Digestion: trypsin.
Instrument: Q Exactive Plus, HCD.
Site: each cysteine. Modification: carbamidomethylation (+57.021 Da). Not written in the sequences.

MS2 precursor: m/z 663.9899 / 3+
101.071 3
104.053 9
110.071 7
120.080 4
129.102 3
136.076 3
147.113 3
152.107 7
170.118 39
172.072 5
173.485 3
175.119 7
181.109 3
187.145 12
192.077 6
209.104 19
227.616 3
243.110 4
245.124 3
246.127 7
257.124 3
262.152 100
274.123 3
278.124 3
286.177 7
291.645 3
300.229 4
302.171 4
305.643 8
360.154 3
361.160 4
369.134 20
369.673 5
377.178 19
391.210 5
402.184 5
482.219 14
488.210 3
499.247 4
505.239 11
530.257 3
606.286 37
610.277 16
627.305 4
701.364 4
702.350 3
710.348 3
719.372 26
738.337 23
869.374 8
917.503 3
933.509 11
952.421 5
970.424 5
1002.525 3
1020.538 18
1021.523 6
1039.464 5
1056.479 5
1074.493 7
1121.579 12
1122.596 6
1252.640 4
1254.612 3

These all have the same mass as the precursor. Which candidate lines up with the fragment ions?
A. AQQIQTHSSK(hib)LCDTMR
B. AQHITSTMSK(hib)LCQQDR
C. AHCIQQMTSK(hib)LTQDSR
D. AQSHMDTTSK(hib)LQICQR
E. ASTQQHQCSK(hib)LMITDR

Option C.

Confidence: 0.90
Identified fragments: 175.119 y1 | 262.152 y2 | 377.178 y3 | 505.239 y4 | 606.286 y5 | 719.372 y6 | 933.509 y7 | 1020.538 y8 | 1121.579 y9 | 209.104 b2 | 369.134 b3 | 482.219 b4 | 610.277 b5 | 305.643 b5 2+ | 738.337 b6 | 369.673 b6 2+ | 869.374 b7 | 970.424 b8 | 245.124 y2-NH3 | 360.154 y3-NH3 | 488.210 y4-NH3 | 701.364 y6-H2O | 702.350 y6-NH3 | 1002.525 y8-H2O | 361.160 b6-NH3 2+ | 952.421 b8-H2O | 181.109 a2 | 246.127 int. CI-CO | 257.124 int. QQ | 274.123 int. CI | 302.171 int. SK(hib) | 402.184 int. CIQ | 101.071 imm. Q | 104.053 imm. M | 110.071 imm. H